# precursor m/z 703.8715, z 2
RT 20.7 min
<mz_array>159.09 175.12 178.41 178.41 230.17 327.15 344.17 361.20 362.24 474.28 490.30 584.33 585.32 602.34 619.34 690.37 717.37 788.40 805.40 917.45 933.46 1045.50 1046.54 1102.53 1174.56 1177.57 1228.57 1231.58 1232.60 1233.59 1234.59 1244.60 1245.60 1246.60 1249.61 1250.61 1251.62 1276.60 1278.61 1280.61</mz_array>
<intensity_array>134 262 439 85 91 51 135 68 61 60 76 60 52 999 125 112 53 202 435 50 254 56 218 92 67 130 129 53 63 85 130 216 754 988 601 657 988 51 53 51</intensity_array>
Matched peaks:
  175.12 y1
  361.20 y2
  474.28 y3
  602.34 y4
  717.37 y5
  788.40 y6
  917.45 y7
  1045.50 y8
  362.24 b1
  490.30 b2
  619.34 b3
  690.37 b4
  805.40 b5
  933.46 b6
  1046.54 b7
  344.17 y2-NH3
  584.33 y4-H2O
  585.32 y4-NH3
  159.09 imm W
Best match: [TMTpro]-GQEADQLWR
Probability: 99%
Runners-up: -
Chemical formula: C55[13C]7H96N16[15N]2O19 | Explained intensity: 37% | Bond coverage: 8 of 8 | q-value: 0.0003 | Protein's organism: Homo sapiens | Observed mass: 1405.728 Da | Order not fixed by the main ion series: none

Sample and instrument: The biological material was derived from Homo sapiens. Proteolysis was carried out with trypsin. The fragmentation method was HCD, and the measurements were made on Orbitrap Fusion Lumos.